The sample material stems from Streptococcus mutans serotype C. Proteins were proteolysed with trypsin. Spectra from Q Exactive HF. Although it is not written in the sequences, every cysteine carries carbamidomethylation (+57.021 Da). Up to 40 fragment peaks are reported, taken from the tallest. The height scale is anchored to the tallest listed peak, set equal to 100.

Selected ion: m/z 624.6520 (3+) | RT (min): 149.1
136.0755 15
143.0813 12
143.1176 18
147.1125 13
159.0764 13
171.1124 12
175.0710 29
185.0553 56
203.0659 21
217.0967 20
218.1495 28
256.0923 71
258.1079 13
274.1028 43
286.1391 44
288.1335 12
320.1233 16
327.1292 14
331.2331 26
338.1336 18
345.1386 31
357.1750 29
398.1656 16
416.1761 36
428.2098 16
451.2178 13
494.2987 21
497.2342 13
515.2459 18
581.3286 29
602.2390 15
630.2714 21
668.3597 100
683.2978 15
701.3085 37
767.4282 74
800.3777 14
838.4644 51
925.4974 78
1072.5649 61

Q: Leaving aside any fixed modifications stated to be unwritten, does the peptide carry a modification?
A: No, nothing to report.

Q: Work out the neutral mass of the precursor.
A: 1870.934 Da [(m/z − 1.00728) × 3].

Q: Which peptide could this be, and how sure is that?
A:
- DSAAAVDAVFSAVSSYLAK (confident, 99%)

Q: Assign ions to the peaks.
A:
y1 147.1125
y2 218.1495
y3 331.2331
y4 494.2987
y5 581.3286
y6 668.3597
y7 767.4282
y8 838.4644
y9 925.4974
y10 1072.5649
b2 203.0659
b3 274.1028
b4 345.1386
b5 416.1761
b6 515.2459
b7 630.2714
b8 701.3085
b9 800.3777
b2-H2O 185.0553
b3-H2O 256.0923
b4-H2O 327.1292
b5-H2O 398.1656
b6-H2O 497.2342
b8-H2O 683.2978
a2 175.0710
internal-AA 143.0813
internal-AV-CO 143.1176
internal-SA 159.0764
internal-AV 171.1124
internal-AVD 286.1391
internal-SSY-H2O 320.1233
internal-SSY 338.1336
internal-AAVD 357.1750
internal-SSYL 451.2178
immonium Y 136.0755

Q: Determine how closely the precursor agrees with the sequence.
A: From the calculated m/z, 624.6510, an error of +1.6 ppm follows.

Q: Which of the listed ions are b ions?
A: b2, b3, b4, b5, b6, b7, b8 and b9.